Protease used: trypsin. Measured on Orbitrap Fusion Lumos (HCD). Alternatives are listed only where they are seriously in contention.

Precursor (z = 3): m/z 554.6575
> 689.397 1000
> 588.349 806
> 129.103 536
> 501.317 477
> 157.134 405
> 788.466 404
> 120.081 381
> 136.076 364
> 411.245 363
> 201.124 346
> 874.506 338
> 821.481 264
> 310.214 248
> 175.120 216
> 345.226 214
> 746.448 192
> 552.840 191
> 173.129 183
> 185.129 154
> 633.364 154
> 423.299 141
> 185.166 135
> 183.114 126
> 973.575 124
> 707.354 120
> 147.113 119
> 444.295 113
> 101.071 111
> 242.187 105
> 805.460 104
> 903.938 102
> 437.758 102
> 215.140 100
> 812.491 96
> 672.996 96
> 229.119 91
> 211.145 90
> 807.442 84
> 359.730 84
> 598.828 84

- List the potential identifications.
    IKLDYLQVTSGVGLR: 0.99

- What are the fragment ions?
  175.120 [y(1)], 345.226 [y(3)], 444.295 [y(4)], 501.317 [y(5)], 588.349 [y(6)], 689.397 [y(7)], 788.466 [y(8)], 242.187 [b(2)], 633.364 [b(5)], 746.448 [b(6)], 874.506 [b(7)], 437.758 [b(7)^2], 973.575 [b(8)], 173.129 [VT-CO internal], 183.114 [VT-H2O internal], 201.124 [VT internal], 229.119 [LD internal], 101.071 [immonium Q], 136.076 [immonium Y]

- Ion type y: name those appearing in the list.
  y1, y3, y4, y5, y6, y7 and y8.

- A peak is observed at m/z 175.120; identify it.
  m/z 175.120 is y(1): the last residue (R), charge 1+.